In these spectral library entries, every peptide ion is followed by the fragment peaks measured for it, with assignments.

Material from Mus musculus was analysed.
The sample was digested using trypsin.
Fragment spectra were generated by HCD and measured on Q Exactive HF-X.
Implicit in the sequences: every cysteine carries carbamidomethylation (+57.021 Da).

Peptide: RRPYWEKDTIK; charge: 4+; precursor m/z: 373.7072
110.0717  0.28
120.0812  0.36
129.1026  1.00 (y(1)-H2O)
130.0656  0.13
130.0866  0.35 (y(1)-NH3)
147.1132  0.35 (y(1))
175.1195  0.16
217.0824  0.35
245.0770  0.38
273.6558  0.14
279.1481  0.11
299.5094  0.11
303.9419  0.12
345.6601  0.11
361.2452  0.12 (y(3))
365.6900  0.14
366.2131  0.16
369.2056  0.12 (parent-H2O 4+)
369.4551  0.18 (parent-NH3 4+)
369.9451  0.12
371.8582  0.17
377.8610  0.18 (b(8) 3+)
380.2048  0.14 (b(5) 2+)
394.1867  0.18
430.2057  0.52
430.7303  0.22
434.2399  0.12
439.9078  0.27
444.7278  0.36 (b(6) 2+)
449.7028  0.11
453.2401  0.16
476.2718  0.19 (y(4))
477.2450  0.14
508.7753  0.18 (b(7) 2+)
543.2885  0.14
544.2908  0.16
553.2555  0.23
566.2864  0.16 (b(8) 2+)
607.8080  0.11 (b(9)-H2O 2+)
650.3173  0.17
Match probability: 99%

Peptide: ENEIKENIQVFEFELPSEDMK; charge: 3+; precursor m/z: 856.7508
101.0713  0.09 (Q immonium)
120.0812  0.41 (F immonium)
129.1025  0.12 (y(1)-H2O)
136.0759  0.10
156.0768  0.08
244.0925  0.07 (b(2))
249.1234  0.10 (int. FE-CO)
268.1658  0.14
277.1185  0.29 (int. FE)
278.1539  0.07 (y(2))
286.1760  0.10
303.9254  0.11
322.1876  0.10
355.1225  0.08 (b(3)-H2O)
367.2358  0.07
373.1339  0.11 (b(3))
429.1599  0.11 (int. PSED)
485.2726  0.08 (int. NEIK)
549.7753  0.17 (b(9) 2+)
599.3056  0.12 (b(10) 2+)
613.3333  0.09
663.8193  0.10
664.3210  0.11
706.3079  1.00 (y(6))
748.3223  0.11
819.3923  0.33 (y(7))
839.3865  0.12 (b(7)-H2O)
847.8639  0.08
947.4532  0.10
948.4351  0.25 (y(8))
970.4828  0.10 (b(8))
1094.5156  0.13
1095.5045  0.35 (y(9))
1098.5226  0.16
1197.6062  0.12 (b(10))
1224.5474  0.18 (y(10))
1325.6155  0.13
1326.6321  0.20
1327.6315  0.20
1371.6171  0.16 (y(11))
Match probability: 90%